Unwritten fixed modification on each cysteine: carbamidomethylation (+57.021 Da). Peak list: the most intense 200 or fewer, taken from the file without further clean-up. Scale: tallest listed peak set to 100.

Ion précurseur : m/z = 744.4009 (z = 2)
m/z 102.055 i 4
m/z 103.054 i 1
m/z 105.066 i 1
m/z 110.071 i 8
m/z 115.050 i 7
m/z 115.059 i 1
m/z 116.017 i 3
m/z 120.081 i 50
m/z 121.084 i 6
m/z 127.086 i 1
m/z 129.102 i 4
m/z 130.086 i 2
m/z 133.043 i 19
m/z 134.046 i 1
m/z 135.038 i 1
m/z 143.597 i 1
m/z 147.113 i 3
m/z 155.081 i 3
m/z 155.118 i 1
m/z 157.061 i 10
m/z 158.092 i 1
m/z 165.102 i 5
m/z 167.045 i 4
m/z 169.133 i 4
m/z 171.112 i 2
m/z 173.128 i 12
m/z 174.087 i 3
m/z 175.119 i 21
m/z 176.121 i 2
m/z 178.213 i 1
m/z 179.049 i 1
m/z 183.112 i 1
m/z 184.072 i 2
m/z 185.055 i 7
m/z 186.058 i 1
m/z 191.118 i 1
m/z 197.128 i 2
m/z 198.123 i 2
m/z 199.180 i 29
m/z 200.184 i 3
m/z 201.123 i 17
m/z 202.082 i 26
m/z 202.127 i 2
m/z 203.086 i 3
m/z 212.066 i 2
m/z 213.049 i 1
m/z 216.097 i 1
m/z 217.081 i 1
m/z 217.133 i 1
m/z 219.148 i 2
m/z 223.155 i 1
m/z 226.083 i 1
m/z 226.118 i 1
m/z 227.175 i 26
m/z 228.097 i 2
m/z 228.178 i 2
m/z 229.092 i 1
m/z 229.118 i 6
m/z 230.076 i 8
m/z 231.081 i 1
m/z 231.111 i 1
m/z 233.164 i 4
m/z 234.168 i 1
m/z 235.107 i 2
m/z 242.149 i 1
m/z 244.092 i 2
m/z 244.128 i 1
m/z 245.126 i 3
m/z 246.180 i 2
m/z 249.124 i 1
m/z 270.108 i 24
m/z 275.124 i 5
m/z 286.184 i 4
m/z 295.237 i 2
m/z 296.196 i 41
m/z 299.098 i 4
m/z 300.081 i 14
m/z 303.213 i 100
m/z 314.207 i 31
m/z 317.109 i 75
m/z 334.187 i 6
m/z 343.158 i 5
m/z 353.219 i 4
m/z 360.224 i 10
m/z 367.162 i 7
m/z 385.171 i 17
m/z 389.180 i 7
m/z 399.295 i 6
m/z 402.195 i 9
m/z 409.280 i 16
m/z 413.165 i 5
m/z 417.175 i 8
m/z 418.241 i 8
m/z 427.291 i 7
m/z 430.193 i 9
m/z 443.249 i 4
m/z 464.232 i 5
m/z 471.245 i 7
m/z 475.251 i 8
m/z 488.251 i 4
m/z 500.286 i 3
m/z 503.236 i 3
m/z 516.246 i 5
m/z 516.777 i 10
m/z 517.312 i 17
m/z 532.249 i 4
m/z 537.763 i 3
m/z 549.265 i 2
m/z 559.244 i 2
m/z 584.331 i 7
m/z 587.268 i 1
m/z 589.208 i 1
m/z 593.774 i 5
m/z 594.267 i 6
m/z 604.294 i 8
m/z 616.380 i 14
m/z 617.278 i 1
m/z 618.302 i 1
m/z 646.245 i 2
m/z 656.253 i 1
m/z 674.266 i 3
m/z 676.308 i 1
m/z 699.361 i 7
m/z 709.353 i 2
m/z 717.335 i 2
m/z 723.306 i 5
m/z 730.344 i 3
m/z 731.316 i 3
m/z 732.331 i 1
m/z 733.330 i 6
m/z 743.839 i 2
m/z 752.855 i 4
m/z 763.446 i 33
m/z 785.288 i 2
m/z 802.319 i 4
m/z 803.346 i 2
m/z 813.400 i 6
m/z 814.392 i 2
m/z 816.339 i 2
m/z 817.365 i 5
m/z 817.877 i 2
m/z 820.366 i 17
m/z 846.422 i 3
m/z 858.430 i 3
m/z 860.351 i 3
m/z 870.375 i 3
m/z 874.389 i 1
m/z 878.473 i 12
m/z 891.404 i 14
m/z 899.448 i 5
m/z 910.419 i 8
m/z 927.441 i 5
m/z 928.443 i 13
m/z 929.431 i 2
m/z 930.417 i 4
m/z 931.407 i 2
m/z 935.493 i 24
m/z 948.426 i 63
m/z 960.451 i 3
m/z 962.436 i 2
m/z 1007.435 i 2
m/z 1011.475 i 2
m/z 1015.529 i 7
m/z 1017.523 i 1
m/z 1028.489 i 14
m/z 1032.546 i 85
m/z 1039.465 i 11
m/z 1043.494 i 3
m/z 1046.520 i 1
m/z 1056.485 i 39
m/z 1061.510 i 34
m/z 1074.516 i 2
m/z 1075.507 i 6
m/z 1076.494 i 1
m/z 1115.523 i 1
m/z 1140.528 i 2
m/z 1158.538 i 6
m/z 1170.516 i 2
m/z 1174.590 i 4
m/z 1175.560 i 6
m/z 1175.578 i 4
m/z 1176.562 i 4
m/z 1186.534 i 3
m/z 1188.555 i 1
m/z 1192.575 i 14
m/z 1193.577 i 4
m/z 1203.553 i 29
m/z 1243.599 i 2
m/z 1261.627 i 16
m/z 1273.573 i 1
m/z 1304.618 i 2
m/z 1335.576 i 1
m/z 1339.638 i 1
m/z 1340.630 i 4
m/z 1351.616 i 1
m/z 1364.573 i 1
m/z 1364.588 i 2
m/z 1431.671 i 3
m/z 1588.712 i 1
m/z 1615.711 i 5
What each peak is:
y1 +K 147.11
y2 +V 246.18
y3 +N 360.22
y4 +D 475.25
y5 +E 604.29
y6 +E 733.33
y7 +S 820.37
y8 +A 891.40
y9 +G 948.43
y10 +L 1061.51
y11 +I 1174.59
y12 +S 1261.63
b2 +LL 227.18
b3 +S 314.21
b4 +I 427.29
y1-H2O 129.10
y1-NH3 130.09
y5-NH3 587.27
y7-NH3 803.35
y9-H2O 930.42
y9-NH3 931.41
y10-H2O 1043.49
b3-H2O 296.20
b4-H2O 409.28
a2 199.18
a4 399.30
internal GAS 216.10
internal LGA 242.15
imm(E) 102.06
a2 isotope 200.18
b2 isotope 228.18
Ranked matches:
- LLSILGASEEDNVK | 0.99
Mods: none | Monoisotopic mass: 1486.7879 Da | Precursor error: -0.4 ppm | Intensity explained: 24% | Bonds covered: 12 of 13

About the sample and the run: Protease: trypsin. The mass spectrometer used for acquisition was Orbitrap Fusion Lumos.